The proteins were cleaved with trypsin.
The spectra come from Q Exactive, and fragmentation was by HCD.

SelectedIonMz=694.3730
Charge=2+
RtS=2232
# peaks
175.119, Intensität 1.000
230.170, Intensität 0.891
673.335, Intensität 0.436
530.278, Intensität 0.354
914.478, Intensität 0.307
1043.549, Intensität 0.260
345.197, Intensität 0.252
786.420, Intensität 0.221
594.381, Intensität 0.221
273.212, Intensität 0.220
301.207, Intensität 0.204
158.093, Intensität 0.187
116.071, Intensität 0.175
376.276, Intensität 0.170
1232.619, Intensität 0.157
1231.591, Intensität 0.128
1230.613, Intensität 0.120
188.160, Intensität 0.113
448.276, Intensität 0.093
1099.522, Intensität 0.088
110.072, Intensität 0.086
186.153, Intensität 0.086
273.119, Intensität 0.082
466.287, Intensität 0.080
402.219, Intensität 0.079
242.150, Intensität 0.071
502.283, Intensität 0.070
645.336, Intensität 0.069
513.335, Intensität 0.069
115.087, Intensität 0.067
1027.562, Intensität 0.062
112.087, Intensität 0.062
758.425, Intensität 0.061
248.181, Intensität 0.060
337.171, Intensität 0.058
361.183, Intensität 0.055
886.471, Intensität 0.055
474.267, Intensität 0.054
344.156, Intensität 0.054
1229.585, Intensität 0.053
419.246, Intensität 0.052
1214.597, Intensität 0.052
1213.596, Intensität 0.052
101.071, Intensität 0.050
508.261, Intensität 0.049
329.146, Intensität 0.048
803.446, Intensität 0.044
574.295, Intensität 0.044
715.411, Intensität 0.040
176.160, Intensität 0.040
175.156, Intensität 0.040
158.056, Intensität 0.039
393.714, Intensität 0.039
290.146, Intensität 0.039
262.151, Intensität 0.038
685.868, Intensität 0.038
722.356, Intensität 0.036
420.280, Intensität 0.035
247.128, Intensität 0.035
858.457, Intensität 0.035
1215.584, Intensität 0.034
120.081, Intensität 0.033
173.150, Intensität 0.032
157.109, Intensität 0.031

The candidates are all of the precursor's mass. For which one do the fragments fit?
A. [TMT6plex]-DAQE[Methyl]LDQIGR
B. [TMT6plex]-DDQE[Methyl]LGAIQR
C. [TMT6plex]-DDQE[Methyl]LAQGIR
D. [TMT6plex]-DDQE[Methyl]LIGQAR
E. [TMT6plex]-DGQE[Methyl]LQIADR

E, i.e. [TMT6plex]-DGQE[Methyl]LQIADR. Tally of matched b and y ions: 3 for A, 3 for B, 3 for C, 3 for D and 13 for E.

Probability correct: 90%
Annotated peaks: y1 at 175.12, cleaved tag at 230.17, b4 at 673.34, b3 at 530.28, b6 at 914.48, y9 at 1043.55, b1 at 345.20, b5 at 786.42, y1-NH3 at 158.09, y2-NH3 at 273.12, b2 at 402.22, int(LQ) at 242.15, a3 at 502.28, b7 at 1027.56, imm R-NH3 at 112.09, a5 at 758.43, y3 at 361.18, y4 at 474.27, y3-NH3 at 344.16, imm Q at 101.07, int(GQE[Methyl]) at 329.15, y6 at 715.41, y2 at 290.15, y1-H2O at 157.11